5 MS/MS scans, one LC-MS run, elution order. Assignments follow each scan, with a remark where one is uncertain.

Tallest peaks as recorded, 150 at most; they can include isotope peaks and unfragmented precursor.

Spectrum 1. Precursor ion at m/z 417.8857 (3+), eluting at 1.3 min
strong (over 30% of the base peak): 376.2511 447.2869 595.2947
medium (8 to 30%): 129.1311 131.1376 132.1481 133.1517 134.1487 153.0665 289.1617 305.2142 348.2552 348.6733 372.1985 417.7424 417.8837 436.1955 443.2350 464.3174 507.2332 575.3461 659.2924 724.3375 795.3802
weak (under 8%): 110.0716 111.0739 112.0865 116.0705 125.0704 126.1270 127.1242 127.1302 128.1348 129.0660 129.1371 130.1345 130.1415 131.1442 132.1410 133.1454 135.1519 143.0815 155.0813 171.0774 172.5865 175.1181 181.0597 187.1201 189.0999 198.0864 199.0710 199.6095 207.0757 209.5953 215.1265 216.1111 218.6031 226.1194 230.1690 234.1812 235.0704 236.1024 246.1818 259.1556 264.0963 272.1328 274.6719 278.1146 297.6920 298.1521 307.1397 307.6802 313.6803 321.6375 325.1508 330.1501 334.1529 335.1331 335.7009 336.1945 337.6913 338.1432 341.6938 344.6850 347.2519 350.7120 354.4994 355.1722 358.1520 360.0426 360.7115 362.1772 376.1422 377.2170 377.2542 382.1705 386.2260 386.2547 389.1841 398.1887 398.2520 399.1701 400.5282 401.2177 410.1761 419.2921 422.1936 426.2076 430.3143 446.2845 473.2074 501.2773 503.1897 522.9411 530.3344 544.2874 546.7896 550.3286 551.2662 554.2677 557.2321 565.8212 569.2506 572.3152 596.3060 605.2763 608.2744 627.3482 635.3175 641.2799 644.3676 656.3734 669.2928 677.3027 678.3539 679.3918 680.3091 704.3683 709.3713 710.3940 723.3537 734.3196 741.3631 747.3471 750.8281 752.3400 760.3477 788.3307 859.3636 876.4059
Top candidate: (+304.21)-AAQST(-18.01)AM(+15.99)NR
Estimated confidence: toss-up, 45%
Alternatives: (+304.21)-AAQS(-18.01)TAM(+15.99)NR - toss-up, 40%
The fragments leave the site open.
Fragment annotation, taking the likeliest candidate:
376.2511 → b1
447.2869 → b2
443.2350 → y4-CH4SO
659.2924 → y6-H2O
507.2332 → y4
417.8837 → prec^3
436.1955 → y3
305.2142 → intact tag
348.2552 → a1
131.1376 → reporter
289.1617 → y2
153.0665 → ST(-18.01)-H2O internal
372.1985 → y3-CH4SO
575.3461 → b3
132.1481 → reporter
129.1311 → reporter
134.1487 → reporter
133.1517 → reporter
129.1371 → reporter
330.1501 → y6-H2O^2
143.0815 → ST(-18.01)-CO internal
131.1442 → reporter
175.1181 → y1
127.1302 → reporter
272.1328 → y2-NH3
130.1415 → reporter
128.1348 → reporter
741.3631 → y7-CH4SO
127.1242 → reporter
112.0865 → immonium R-NH3
132.1410 → reporter
788.3307 → y7-NH3
133.1454 → reporter
135.1519 → reporter
171.0774 → ST(-18.01) internal
130.1345 → reporter
377.2542 → b1 isotope
876.4059 → y8
218.6031 → y3^2
126.1270 → reporter
155.0813 → T(-18.01)A internal
677.3027 → y6
859.3636 → y8-NH3
644.3676 → b4-H2O

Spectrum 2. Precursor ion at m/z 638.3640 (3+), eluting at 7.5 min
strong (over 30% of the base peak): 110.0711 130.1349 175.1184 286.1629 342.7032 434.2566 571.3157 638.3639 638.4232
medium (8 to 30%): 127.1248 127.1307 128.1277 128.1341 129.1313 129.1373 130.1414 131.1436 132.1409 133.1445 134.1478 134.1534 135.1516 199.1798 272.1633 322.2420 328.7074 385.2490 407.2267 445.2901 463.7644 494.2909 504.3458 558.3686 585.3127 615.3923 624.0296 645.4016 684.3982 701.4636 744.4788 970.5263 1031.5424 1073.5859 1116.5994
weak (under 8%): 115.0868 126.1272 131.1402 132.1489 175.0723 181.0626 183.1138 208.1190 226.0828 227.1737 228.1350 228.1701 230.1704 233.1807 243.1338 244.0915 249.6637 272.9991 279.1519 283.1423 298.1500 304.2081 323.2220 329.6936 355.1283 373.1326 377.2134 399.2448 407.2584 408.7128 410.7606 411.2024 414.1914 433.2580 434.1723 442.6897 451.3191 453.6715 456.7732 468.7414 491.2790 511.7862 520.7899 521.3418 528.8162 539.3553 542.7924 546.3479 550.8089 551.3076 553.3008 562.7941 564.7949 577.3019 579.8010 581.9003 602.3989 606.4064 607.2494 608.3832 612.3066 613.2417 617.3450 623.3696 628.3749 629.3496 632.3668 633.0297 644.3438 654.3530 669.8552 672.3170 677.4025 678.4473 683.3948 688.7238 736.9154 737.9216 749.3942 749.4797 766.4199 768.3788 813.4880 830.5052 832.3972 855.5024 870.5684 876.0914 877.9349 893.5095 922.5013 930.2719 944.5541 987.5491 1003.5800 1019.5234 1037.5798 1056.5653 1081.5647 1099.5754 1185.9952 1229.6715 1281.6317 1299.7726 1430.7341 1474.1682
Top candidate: (+304.21)-EHLIENEVSILR(+0.98)R
Estimated confidence: very likely, 90%
Mods: a TMTpro tag on the N-terminus and citrullination on R12 | Chemical formula: C77[13C]7H142N22[15N]2O26 | Bond coverage: 11 of 12
Fragment annotation:
571.3157 → b2
342.7032 → b3^2
434.2566 → b1
286.1629 → b2^2
130.1349 → reporter
175.1184 → y1
638.3639 → prec^3
110.0711 → immonium H
645.4016 → y5
134.1478 → reporter
130.1414 → reporter
970.5263 → y8-NH3
684.3982 → b3
129.1373 → reporter
744.4788 → y6
463.7644 → b5^2
133.1445 → reporter
128.1277 → reporter
135.1516 → reporter
1116.5994 → y9
585.3127 → b7^2
132.1409 → reporter
445.2901 → y3
129.1313 → reporter
134.1534 → reporter
127.1307 → reporter
131.1436 → reporter
127.1248 → reporter
199.1798 → LI-CO internal
494.2909 → y8^2
128.1341 → reporter
558.3686 → y4
132.1489 → reporter
1099.5754 → y9-NH3
227.1737 → LI internal
628.3749 → y5-NH3
669.8552 → b9-NH3^2
244.0915 → EN internal
131.1402 → reporter
243.1338 → IE internal
126.1272 → reporter
399.2448 → b4^2
511.7862 → b6-H2O^2
373.1326 → ENE internal
1229.6715 → y10
632.3668 → prec-H2O^3
520.7899 → b6^2
987.5491 → y8
855.5024 → y7-H2O
553.3008 → b2-H2O
226.0828 → EN-H2O internal

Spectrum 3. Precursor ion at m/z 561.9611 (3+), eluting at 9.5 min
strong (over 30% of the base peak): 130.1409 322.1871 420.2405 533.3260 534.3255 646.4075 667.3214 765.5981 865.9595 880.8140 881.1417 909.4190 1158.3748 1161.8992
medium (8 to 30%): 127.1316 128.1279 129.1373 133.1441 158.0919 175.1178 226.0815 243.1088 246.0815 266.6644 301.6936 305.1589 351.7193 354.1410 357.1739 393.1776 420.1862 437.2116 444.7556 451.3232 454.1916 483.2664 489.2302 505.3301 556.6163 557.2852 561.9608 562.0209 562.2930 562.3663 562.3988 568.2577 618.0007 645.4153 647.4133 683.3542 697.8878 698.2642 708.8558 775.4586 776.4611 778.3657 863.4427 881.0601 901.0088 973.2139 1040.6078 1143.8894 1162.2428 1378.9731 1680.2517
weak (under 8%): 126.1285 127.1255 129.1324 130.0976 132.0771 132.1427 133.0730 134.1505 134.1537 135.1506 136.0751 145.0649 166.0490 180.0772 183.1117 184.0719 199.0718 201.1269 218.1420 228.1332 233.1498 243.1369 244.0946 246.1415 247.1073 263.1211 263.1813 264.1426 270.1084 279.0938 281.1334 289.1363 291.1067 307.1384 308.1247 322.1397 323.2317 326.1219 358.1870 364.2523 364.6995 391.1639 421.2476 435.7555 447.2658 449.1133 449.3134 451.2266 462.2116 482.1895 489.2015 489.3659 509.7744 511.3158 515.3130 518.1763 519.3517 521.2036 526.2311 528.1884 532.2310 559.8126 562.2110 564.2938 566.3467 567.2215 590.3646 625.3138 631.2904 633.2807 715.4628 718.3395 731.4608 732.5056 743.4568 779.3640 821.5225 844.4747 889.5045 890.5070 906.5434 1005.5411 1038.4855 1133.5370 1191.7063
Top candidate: (+304.21)-DIIENQVMDFR
Estimated confidence: near certain, 99%
Mods: a TMTpro tag on the N-terminus | Chemical formula: C67[13C]7H119N17[15N]2O23S | Bond coverage: 10 of 10 | Cleavage: one end was not made by the enzyme
Fragment annotation:
420.2405 → b1
533.3260 → b2
322.1871 → y2
646.4075 → b3
130.1409 → reporter
909.4190 → y7
534.3255 → b2 isotope
667.3214 → y5
561.9608 → prec^3
775.4586 → b4
568.2577 → y4
420.1862 → y3-NH3
647.4133 → b3 isotope
562.2930 → prec^3 isotope
158.0919 → y1-NH3
305.1589 → y2-NH3
505.3301 → a2
175.1178 → y1
776.4611 → b4 isotope
133.1441 → reporter
778.3657 → y6-NH3
128.1279 → reporter
437.2116 → y3
357.1739 → IEN internal
127.1316 → reporter
129.1373 → reporter
135.1506 → reporter
129.1324 → reporter
421.2476 → b1 isotope
1038.4855 → y8
126.1285 → reporter
127.1255 → reporter
132.1427 → reporter
134.1505 → reporter
1133.5370 → y9-H2O
134.1537 → reporter
889.5045 → b5
515.3130 → b2-H2O
779.3640 → y6-NH3 isotope

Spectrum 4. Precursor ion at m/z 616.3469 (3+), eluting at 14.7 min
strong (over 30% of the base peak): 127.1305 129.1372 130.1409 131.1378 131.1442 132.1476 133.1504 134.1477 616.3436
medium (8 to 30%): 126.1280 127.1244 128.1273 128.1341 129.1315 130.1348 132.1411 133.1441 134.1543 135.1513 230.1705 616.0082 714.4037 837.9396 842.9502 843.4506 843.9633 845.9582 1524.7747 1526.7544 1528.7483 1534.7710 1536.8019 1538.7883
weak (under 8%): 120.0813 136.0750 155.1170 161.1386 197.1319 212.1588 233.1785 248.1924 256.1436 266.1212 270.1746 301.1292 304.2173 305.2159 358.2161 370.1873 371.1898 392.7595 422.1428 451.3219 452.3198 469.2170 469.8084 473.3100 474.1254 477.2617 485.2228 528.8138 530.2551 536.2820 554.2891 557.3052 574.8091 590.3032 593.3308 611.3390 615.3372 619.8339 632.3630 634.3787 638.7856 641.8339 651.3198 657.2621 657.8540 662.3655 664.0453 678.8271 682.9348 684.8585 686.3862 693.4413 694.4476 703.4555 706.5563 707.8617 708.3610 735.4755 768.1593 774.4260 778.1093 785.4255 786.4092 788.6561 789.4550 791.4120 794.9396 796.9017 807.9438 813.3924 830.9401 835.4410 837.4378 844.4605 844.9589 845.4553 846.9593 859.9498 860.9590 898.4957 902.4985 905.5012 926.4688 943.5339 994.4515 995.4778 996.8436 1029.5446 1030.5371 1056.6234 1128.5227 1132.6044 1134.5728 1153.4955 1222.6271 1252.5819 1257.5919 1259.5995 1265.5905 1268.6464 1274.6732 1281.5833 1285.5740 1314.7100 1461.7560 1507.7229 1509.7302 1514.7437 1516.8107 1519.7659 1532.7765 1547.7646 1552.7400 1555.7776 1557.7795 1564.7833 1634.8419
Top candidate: (+304.21)-DIEEIIDELK(+304.21) plus a sodium ion in place of a proton (+21.982 Da), site not determined
Estimated confidence: very likely, 90%
Fragment annotation:
616.3436 → prec^3
131.1442 → reporter
132.1476 → reporter
130.1409 → reporter
127.1305 → reporter
129.1372 → reporter
131.1378 → reporter
134.1477 → reporter
133.1504 → reporter
128.1341 → reporter
132.1411 → reporter
130.1348 → reporter
127.1244 → reporter
133.1441 → reporter
714.4037 → y9^2
135.1513 → reporter
128.1273 → reporter
129.1315 → reporter
134.1543 → reporter
126.1280 → reporter
593.3308 → y7^2
662.3655 → b3
451.3219 → y1
305.2159 → intact tag
943.5339 → y5
1056.6234 → y6
657.8540 → y8^2
528.8138 → y6^2
1132.6044 → b7
358.2161 → y3^2
791.4120 → b4
634.3787 → a3
1314.7100 → y8

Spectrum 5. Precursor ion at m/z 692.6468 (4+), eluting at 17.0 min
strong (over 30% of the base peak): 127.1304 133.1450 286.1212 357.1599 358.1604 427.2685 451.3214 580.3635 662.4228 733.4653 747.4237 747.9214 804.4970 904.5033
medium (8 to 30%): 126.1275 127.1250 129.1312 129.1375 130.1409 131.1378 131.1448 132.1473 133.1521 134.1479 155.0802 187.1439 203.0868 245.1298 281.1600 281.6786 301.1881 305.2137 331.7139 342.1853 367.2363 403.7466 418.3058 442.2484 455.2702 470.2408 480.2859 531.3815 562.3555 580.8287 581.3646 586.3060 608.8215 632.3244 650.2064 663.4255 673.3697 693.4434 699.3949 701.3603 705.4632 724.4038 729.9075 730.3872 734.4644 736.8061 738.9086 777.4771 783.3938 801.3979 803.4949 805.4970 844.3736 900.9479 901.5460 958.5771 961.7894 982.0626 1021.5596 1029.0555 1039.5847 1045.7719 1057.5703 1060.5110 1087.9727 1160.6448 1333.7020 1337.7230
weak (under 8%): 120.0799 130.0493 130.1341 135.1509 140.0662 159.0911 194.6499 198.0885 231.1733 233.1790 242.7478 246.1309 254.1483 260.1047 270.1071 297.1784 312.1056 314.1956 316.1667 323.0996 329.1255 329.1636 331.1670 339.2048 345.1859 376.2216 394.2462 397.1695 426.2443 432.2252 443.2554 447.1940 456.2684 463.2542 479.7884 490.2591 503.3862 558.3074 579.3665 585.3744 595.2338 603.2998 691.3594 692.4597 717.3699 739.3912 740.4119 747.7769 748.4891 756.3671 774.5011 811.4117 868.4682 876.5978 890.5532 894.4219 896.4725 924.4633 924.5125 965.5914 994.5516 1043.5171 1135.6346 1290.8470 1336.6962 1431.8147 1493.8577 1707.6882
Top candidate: (+304.21)-ILMAAPGMAIPPFIMNTLEK(+304.21) via the M+1 peak
Estimated confidence: near certain, 99%
Mods: a TMTpro tag on the N-terminus and a TMTpro tag on K20 | Chemical formula: C115[13C]14H214N24[15N]4O31S3 | Bond coverage: 12 of 19
Fragment annotation:
804.4970 → b5
662.4228 → b3
733.4653 → b4
747.4237 → y10^2
580.3635 → y2
357.1599 → APGM internal
747.9214 → y10^2 isotope
451.3214 → y1
286.1212 → PGM internal
127.1304 → reporter
133.1450 → reporter
805.4970 → b5 isotope
281.6786 → y2-H2O^2
155.0802 → PG internal
418.3058 → b1
305.2137 → intact tag
581.3646 → y2 isotope
131.1378 → reporter
470.2408 → PGMAI internal
531.3815 → b2
130.1409 → reporter
738.9086 → y10-NH3^2
901.5460 → b6
586.3060 → PPFIM internal
129.1312 → reporter
562.3555 → y2-H2O
734.4644 → b4 isotope
958.5771 → b7
1021.5596 → y6-H2O
131.1448 → reporter
203.0868 → MA internal
777.4771 → y4-NH3
132.1473 → reporter
663.4255 → b3 isotope
245.1298 → PF internal
127.1250 → reporter
129.1375 → reporter
705.4632 → a4
1160.6448 → b9
134.1479 → reporter
1039.5847 → y6
126.1275 → reporter
133.1521 → reporter
130.1341 → reporter
1135.6346 → y7-NH3
135.1509 → reporter
924.5125 → y14-H2O^2
120.0799 → immonium F
503.3862 → a2
603.2998 → PFIMN internal
1493.8577 → y10
260.1047 → GMA internal

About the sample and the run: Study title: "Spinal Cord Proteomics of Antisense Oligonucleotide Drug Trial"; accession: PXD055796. The sample was sourced from Homo sapiens. Sample details: run type: fraction series; material: spinal cord tissue; extract: high-pH reversed-phase peptide fraction; fraction: 60. Digest: trypsin. The fragmentation method was HCD, and the measurements were made on Orbitrap Astral.